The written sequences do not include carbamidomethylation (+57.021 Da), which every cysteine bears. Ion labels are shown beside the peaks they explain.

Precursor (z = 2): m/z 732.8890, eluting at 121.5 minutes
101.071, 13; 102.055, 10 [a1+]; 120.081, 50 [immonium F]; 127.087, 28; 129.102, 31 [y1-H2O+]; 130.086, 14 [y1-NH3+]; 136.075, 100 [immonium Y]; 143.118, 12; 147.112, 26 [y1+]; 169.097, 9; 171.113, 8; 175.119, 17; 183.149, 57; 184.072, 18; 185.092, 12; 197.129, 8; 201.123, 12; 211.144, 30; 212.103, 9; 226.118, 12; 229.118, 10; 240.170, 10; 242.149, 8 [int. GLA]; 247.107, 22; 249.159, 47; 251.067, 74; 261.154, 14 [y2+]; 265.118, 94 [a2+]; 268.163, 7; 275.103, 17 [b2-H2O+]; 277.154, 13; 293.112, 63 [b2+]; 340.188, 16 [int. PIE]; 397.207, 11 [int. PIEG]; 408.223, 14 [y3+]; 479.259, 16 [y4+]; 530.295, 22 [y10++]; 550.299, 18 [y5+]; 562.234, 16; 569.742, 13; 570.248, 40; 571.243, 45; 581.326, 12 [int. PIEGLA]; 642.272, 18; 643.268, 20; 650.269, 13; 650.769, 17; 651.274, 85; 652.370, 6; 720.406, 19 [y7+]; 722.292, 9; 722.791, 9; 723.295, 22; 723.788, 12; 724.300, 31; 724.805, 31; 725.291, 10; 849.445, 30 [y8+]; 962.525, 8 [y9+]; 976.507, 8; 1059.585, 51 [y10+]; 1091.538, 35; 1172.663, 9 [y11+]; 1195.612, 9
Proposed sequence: EYLPIEGLAAFNK
Chance of being right: 99%
Other contenders: none
Monoisotopic mass: 1463.7660 Da
Precursor mass error: -1.8 ppm
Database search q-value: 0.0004
Protein match: Aspartate aminotransferase (D9Q98_003395, A0A9D4TSY8)
Residues: 98-110
Order not shown by the fragments: E1-Y2, G7-L8

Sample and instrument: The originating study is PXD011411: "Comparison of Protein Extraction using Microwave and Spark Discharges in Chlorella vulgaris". Source species: Chlorella vulgaris. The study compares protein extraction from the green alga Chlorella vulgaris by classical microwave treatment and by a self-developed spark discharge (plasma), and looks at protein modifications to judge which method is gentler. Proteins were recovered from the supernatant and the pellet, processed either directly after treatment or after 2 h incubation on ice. Conditions of this sample: material: whole cells; treatment: spark discharge; extract: pellet; time: directly processed. Digest: trypsin. Fragmentation: HCD; instrument: Q Exactive.